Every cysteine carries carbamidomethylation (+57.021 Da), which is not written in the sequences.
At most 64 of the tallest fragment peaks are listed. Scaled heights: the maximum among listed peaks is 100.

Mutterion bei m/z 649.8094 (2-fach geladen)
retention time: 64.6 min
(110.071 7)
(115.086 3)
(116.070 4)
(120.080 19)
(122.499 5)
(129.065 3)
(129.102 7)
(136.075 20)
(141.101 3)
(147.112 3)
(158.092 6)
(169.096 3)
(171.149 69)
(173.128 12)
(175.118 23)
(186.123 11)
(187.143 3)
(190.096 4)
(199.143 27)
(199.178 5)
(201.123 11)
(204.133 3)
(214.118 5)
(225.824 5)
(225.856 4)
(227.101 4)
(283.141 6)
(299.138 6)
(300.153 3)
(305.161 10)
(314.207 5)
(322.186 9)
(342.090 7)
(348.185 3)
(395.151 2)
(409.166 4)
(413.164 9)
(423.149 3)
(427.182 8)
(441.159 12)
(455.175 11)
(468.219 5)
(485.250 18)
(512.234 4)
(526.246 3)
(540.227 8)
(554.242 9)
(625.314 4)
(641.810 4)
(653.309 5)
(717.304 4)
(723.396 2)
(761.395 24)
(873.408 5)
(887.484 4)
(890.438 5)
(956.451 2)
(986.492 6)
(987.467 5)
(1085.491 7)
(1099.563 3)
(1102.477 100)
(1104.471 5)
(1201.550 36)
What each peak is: 761.395 is b6, 175.118 is y1, 136.075 is imm(Y), 485.250 is b4, 554.242 is b9-NH3 2+, 158.092 is y1-NH3, 873.408 is b7-NH3, 468.219 is b4-NH3, 890.438 is b7
Rank 1: RQEAIYEM[+15.9949]SR - unlikely, 25%

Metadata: The origin of the sample is Homo sapiens. Sample details: strain: Expi293F; material: purified recombinant PBAF complex bound to acetylated nucleosome; treatment: DSS cross-linking with ADP-BeF3. Digested with trypsin. Instrument = Q Exactive; fragmentation = HCD.